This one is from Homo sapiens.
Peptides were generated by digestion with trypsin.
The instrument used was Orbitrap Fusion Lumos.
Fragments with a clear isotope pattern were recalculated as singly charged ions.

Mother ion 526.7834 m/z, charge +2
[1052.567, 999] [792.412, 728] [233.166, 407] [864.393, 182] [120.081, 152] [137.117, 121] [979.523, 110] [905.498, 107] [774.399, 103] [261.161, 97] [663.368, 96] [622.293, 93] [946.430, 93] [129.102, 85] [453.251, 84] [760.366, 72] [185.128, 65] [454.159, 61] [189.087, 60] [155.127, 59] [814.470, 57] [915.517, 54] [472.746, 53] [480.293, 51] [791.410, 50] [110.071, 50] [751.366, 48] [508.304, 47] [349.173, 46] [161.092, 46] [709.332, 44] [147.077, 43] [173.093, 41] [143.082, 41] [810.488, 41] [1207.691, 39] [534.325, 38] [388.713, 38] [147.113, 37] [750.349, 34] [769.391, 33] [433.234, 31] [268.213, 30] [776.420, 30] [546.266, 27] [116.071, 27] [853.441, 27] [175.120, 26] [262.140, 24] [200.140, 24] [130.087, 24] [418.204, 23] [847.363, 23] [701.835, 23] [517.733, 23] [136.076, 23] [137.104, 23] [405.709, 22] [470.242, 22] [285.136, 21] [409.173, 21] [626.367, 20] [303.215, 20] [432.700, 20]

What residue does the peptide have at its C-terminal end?
K (lysine).

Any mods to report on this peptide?
Yes. On the peptide: a heavy SILAC label on K6 and a heavy SILAC label on K8.

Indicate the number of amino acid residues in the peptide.
Number of residues: 8.

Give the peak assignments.
155.127 y1 +K[+8.0142], 534.325 y4 +NK[+8.0142]E, 663.368 y5 +E, 792.412 y6 +E, 905.498 y7 +I, 453.251 y7^2, 261.161 b2 +FI, 769.391 b6, 137.117 y1-18, 774.399 y6-18, 233.166 a2, 1052.567 precursor, 120.081 F immonium

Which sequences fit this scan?
FIEENK[+8.0142]EK[+8.0142]
Confidence: 0.99

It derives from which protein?
Structural maintenance of chromosomes protein 4 (SMC4, Q9NTJ3), residues 382 to 389.

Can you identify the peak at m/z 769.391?
The identity of the m/z 769.391 peak is b6: the first 6 residues (FIEENK), charge 1+.

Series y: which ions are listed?
y1, y4, y5, y6 and y7.